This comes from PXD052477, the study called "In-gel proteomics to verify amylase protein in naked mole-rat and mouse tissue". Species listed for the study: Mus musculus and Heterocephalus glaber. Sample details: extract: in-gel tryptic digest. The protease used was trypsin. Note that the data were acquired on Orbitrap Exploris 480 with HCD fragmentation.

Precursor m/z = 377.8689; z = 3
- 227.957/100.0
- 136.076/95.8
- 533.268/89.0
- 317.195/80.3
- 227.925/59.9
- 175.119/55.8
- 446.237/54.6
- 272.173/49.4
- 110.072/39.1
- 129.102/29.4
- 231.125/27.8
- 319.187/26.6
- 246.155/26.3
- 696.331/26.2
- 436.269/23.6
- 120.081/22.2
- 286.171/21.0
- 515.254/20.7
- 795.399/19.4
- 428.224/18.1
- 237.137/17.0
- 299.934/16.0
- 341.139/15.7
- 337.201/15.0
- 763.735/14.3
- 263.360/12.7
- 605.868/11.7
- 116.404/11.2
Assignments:
* 175.119 = y1
* 246.155 = y2
* 317.195 = y3
* 446.237 = y4
* 533.268 = y5
* 696.331 = y6
* 795.399 = y7
* 337.201 = b3
* 436.269 = b4
* 428.224 = y4-H2O
* 515.254 = y5-H2O
* 319.187 = b3-H2O
* 237.137 = internal-HV
* 110.072 = imm. H
* 136.076 = imm. Y
Proposed sequence: AKHVYSEAAR
ID confidence: 0.99
Not ruled out: none close
Modifications: none
Elemental formula: C49H78N16O15
Calculated mass: 1130.5833 Da
Precursor mass error: +1.4 ppm
Intensity explained: 61%
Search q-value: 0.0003